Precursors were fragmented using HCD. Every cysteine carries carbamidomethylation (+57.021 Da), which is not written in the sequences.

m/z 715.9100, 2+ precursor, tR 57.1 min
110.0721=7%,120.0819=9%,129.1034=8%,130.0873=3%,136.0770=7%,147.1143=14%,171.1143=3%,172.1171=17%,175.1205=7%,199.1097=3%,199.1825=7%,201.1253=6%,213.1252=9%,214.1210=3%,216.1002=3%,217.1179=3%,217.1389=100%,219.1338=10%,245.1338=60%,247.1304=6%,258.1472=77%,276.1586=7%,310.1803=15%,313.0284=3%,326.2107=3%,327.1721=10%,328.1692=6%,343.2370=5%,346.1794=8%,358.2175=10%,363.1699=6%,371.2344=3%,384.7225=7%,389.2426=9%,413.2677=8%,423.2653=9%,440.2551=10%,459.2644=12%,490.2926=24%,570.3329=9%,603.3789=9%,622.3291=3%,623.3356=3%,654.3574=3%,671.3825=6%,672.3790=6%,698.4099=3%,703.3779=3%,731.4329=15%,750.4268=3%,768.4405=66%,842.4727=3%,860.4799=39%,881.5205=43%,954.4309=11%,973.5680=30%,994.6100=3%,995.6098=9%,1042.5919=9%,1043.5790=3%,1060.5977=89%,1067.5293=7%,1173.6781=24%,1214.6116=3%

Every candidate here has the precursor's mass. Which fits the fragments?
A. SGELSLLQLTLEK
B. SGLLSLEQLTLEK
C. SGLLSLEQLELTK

Candidate B: SGLLSLEQLTLEK.

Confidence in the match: 0.99
Fragment ions: y1 at 147.1143 | y2 at 276.1586 | y3 at 389.2426 | y4 at 490.2926 | y5 at 603.3789 | y6 at 731.4329 | y7 at 860.4799 | y8 at 973.5680 | y9 at 1060.5977 | y10 at 1173.6781 | b3 at 258.1472 | b4 at 371.2344 | b10 at 1042.5919 | y1-H2O at 129.1034 | y1-NH3 at 130.0873 | y7-H2O at 842.4727 | y9-NH3 at 1043.5790 | b5-H2O at 440.2551 | a4 at 343.2370 | internal-GL at 171.1143 | internal-LS at 201.1253